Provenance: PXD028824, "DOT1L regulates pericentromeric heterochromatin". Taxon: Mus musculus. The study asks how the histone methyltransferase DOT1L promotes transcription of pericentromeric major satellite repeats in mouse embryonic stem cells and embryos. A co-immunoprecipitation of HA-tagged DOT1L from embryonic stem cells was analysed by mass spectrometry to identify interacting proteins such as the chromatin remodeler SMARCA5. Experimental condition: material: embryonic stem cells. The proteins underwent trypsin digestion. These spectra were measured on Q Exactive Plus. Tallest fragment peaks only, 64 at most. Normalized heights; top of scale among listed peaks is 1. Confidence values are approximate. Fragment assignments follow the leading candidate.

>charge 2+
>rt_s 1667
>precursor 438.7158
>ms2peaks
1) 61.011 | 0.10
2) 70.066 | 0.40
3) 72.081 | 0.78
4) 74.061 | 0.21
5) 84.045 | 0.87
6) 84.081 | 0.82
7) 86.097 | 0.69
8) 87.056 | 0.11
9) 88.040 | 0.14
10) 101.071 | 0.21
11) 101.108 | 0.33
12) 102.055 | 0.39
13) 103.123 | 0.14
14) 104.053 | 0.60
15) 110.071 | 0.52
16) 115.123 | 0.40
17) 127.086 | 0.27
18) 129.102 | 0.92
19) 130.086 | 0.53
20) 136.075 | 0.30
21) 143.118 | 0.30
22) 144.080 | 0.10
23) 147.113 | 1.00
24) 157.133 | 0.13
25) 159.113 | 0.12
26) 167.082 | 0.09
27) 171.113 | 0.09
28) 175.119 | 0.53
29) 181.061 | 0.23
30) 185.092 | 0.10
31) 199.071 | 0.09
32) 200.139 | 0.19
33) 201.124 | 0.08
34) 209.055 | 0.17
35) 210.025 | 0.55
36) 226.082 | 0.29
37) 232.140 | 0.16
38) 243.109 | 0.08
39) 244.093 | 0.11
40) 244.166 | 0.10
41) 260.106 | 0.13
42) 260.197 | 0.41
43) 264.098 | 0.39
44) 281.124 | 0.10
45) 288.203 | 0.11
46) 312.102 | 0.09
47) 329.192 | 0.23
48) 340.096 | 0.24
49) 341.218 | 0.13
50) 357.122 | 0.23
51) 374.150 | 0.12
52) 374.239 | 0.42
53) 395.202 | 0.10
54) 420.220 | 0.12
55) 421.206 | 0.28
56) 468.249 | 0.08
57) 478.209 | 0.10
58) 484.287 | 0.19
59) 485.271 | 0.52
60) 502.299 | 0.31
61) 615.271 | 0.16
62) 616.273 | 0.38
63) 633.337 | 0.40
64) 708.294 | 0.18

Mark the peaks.
imm E-18 84.045; imm K-17 84.081; imm L/I 86.097; imm N 87.056; imm Q 101.071; imm K 101.108; a1 102.055; imm M 104.053; y1-18 129.102; y1-17 130.086; y1 147.113; b2-18 226.082; b2 244.093; y2 260.197; b3-18 357.122; internal NMQ 374.150; y3 374.239; y4-18 484.287; y4-17 485.271; y4 502.299; y5 633.337

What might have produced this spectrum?
ENMQNIK - 99%

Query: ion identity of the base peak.
The ion at m/z 147.113 is y1, corresponding to the last residue (K), charge 1+.

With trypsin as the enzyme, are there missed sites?
It has none.